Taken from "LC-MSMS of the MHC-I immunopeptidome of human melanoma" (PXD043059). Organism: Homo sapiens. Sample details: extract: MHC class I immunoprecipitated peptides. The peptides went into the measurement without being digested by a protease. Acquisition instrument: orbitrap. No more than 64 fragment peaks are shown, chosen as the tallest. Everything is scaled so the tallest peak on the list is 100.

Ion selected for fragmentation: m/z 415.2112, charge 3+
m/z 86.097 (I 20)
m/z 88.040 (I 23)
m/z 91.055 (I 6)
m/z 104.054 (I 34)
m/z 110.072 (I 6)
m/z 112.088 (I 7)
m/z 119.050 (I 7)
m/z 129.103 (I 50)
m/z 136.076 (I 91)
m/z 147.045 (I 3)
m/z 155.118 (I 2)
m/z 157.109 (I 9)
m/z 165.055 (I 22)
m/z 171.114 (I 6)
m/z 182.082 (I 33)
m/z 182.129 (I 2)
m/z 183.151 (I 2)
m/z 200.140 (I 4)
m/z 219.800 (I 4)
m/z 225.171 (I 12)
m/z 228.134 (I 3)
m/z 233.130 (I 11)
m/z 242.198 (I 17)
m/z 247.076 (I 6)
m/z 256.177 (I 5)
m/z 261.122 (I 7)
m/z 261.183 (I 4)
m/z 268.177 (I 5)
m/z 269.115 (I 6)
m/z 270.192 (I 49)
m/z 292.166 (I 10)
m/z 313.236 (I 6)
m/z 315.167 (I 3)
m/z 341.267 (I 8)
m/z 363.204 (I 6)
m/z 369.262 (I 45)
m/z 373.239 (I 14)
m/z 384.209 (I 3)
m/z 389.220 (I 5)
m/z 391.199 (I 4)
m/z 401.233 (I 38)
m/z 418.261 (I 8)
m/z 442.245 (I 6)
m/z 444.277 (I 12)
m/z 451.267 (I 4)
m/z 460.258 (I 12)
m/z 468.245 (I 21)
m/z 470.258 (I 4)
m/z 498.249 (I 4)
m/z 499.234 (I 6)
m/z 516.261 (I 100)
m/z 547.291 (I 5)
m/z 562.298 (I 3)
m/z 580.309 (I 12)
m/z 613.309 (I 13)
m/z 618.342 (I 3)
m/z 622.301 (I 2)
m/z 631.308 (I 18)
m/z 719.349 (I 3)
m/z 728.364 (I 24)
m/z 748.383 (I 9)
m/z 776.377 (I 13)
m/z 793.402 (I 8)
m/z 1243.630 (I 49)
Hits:
1. RIMDPYKASY (0.99)
Elemental formula: C56H86N14O16S
Calculated mass: 1242.6067 Da
Precursor error: +4.1 ppm
Matched intensity: 65%
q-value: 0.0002
From protein: Stomatin-like protein 2, mitochondrial (STOML2, Q9UJZ1)
Residues: 108-117
Order not shown by the fragments: R1-I2, K7-A8
Marked peaks: 182.082 = y1; 269.115 = y2; 468.245 = y4; 631.308 = y5; 728.364 = y6; 270.192 = b2; 401.233 = b3; 516.261 = b4; 613.309 = b5; 776.377 = b6; 384.209 = b3-NH3; 498.249 = b4-H2O; 499.234 = b4-NH3; 242.198 = a2; 373.239 = a3; 748.383 = a6; 200.140 = int KA; 233.130 = int PY-CO; 247.076 = int MD; 261.122 = int PY; 292.166 = int YK; 363.204 = int YKA; 389.220 = int PYK; 460.258 = int PYKA; 547.291 = int PYKAS; 86.097 = L/I immonium; 88.040 = D immonium; 104.054 = M immonium; 112.088 = R-NH3 immonium; 136.076 = Y immonium